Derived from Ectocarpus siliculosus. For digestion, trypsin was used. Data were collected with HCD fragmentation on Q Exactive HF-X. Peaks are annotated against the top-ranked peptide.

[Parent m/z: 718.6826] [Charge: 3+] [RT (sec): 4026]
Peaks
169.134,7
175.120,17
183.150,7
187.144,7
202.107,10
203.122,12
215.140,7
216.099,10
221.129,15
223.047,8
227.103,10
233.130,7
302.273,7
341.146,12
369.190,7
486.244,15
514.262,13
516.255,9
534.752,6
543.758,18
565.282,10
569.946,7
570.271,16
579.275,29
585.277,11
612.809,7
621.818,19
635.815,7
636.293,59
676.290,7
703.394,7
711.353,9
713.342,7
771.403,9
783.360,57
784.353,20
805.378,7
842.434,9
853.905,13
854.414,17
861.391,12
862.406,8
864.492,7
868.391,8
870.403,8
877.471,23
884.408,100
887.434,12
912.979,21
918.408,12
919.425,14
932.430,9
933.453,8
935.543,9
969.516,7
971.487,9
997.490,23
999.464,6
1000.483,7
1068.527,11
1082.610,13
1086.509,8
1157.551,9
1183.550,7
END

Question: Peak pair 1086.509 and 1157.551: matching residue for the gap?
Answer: The separation is 71.042, consistent with alanine (A) at residue mass 71.037.

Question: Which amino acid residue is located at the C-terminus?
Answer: R (arginine).

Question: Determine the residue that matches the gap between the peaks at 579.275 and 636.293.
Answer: The distance between the peaks is 57.018, which fits the residue mass of glycine (G), 57.021.

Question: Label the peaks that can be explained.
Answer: 175.120 y1, 187.144 int. IT-CO, 215.140 int. IT, 486.244 b8²⁺, 514.262 b4, 534.752 b9-H2O²⁺, 543.758 b9²⁺, 570.271 b10-H2O²⁺, 579.275 y4, 635.815 b11²⁺, 636.293 y5, 771.403 b6, 783.360 y6, 842.434 b7, 884.408 y7, 971.487 b8, 997.490 y8, 1068.527 y9, 1086.509 b9, 1157.551 b10, 1183.550 y10

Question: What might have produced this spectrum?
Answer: ERLDKEAEDAITFGFC[Carbamidomethyl]PR
Confidence: confident, 99%
Alternative assignments: -

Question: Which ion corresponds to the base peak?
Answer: m/z 884.408 is y7: the last 7 residues (TFGFCPR), charge 1+.